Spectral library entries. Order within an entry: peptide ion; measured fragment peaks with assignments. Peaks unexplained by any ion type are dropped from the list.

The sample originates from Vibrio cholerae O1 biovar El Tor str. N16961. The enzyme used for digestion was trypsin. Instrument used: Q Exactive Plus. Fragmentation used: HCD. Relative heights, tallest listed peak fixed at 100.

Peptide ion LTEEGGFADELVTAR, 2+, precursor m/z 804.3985
102.055 <25>(immonium E) 120.080 <33>(immonium F) 175.118 <24>(y1)
187.143 <28>(a2) 197.127 <40>(b2-18) 201.122 <10>(internal VT)
213.086 <7>(internal TE-18) 215.138 <43>(b2) 231.096 <12>(internal TE)
241.080 <7>(internal EE-18) 245.077 <8>(internal DE) 259.088 <8>(internal EE)
326.169 <31>(b3-18) 347.201 <37>(y3) 360.137 <9>(internal TEE)
446.267 <10>(y4) 559.349 <11>(y5) 688.393 <35>(y6)
874.457 <86>(y8) 1021.525 <14>(y9) 1078.548 <45>(y10)
1135.568 <100>(y11) 1264.607 <46>(y12)
Probability correct: 0.99